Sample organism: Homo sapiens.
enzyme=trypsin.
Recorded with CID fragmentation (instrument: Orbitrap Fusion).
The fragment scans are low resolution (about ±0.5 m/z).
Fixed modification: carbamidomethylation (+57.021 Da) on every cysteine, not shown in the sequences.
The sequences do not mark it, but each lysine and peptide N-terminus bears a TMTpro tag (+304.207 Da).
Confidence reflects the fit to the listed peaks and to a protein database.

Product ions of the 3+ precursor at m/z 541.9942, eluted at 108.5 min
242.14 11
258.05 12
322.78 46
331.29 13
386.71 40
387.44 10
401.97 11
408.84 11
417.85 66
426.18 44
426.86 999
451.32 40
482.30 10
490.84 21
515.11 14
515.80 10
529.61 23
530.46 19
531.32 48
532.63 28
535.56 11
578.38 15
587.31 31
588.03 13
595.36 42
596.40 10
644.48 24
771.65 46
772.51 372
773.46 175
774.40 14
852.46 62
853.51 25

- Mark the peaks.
  426.86 -> y5(2+), 772.51 -> b4, 773.46 -> b4 13C, 417.85 -> y5-H2O(2+), 852.46 -> y5, 531.32 -> b2, 322.78 -> b3(2+), 595.36 -> y3, 386.71 -> b4(2+), 451.32 -> y1, 587.31 -> b8(2+), 853.51 -> y5 13C, 644.48 -> b3, 490.84 -> y6(2+), 596.40 -> y3 13C

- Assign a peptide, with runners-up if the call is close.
  #1 IILQPCGSK [0.99]

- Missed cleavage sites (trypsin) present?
  No missed cleavages.

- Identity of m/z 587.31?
  The peak at m/z 587.31 comes from b8(2+), that is, the first 8 residues (IILQPCGS), charge 2+.

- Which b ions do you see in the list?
  b2, b3, b4 and b8.